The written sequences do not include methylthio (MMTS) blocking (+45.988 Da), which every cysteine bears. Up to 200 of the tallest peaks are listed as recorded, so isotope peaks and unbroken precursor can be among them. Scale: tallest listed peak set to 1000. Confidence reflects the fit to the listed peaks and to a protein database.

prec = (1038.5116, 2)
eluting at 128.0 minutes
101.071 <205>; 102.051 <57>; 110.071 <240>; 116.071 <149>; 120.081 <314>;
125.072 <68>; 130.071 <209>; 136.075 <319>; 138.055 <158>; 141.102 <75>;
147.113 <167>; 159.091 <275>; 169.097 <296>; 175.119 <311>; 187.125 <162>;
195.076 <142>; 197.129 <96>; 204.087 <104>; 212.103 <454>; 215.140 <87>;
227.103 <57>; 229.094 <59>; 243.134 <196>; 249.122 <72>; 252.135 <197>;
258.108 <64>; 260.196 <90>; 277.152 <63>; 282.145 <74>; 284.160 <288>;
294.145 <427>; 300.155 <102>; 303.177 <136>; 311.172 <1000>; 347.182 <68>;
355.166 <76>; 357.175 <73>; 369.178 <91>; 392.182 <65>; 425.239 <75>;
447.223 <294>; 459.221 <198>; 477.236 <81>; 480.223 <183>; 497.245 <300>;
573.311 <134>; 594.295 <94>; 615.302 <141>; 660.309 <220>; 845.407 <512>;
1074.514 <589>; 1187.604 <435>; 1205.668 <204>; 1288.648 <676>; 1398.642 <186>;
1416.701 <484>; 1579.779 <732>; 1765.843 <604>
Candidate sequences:
1. NPVWYQTLTQGLNEEQR	very high, 99%
Elemental formula: C91H138N26O30 | Theoretical neutral mass: 2075.0072 Da | Explained intensity: 64% | Source protein: Importin 7 (IPO7, A0A8V0ZGU8) | Protein positions: 973-989
Peak assignments:
101.07	imm(Q)
136.08	imm(Y)
159.09	imm(W)
175.12	y1
195.08	b2-NH3
197.13	int. PV
212.10	b2
215.14	int. TL
258.11	int. EQ
294.15	b3-NH3
303.18	y2
311.17	b3
357.18	int. LNE
480.22	b4-NH3
497.25	b4
594.30	y10++
660.31	b5
845.41	y7
1074.51	y9
1187.60	y10
1288.65	b11
1416.70	y12
1579.78	y13
1765.84	y14

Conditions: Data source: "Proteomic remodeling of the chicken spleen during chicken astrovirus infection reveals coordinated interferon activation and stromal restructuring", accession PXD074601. Sample species: Gallus gallus. Spleen homogenized in SDS buffer, FASP digestion with trypsin/LysC after TCEP reduction and MMTS alkylation; nanoAcquity UPLC RP-18 160 min gradient, Q Exactive, data-dependent top-12 MS/MS, label-free quantification. The proteins had been digested by trypsin. The measurements were made on Q Exactive.